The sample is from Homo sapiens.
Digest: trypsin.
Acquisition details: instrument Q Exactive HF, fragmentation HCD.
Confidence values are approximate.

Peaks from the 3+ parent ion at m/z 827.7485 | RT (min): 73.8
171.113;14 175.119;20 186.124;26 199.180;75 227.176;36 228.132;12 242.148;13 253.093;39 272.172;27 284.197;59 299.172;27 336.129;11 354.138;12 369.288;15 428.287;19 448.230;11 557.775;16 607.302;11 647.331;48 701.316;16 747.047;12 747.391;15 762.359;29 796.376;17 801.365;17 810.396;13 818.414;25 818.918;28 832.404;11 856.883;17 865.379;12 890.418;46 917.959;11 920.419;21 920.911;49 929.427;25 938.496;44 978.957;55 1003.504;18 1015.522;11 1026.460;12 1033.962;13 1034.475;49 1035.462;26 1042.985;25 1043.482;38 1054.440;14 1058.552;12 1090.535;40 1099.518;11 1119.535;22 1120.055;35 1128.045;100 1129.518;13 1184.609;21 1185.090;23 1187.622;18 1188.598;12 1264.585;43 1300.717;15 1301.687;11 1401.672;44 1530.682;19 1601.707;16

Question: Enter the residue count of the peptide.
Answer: 22 residues in total.

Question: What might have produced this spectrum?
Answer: ILGLQVQQAEHC(+71.04)SIQDAQAAMR - secure

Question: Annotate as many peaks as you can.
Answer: {"LG internal": 171.113, "y1": 175.119, "a2": 199.180, "b2": 227.176, "QV internal": 228.132, "LQ internal": 242.148, "b3": 284.197, "GLQ internal": 299.172, "y4": 448.230, "y6": 647.331, "y12^2": 701.316, "y7": 762.359, "y14^2": 801.365, "y15-NH3^2": 856.883, "y8": 890.418, "b16^2": 917.959, "y16-H2O^2": 920.419, "y16-NH3^2": 920.911, "y16^2": 929.427, "y17^2": 978.957, "y9": 1003.504, "y18-NH3^2": 1034.475, "y18^2": 1042.985, "y18^2 isotope": 1043.482, "y10": 1090.535, "y19^2": 1099.518, "y20-NH3^2": 1119.535, "y20^2": 1128.045, "y11": 1264.585, "y13": 1530.682, "y14": 1601.707}

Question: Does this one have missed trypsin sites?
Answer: The peptide contains none.

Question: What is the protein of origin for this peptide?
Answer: RNA exonuclease 4 (REXO4, Q9GZR2), residues 371 to 392.

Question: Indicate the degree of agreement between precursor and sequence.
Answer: A theoretical m/z of 827.7494 puts the error at -1.1 ppm.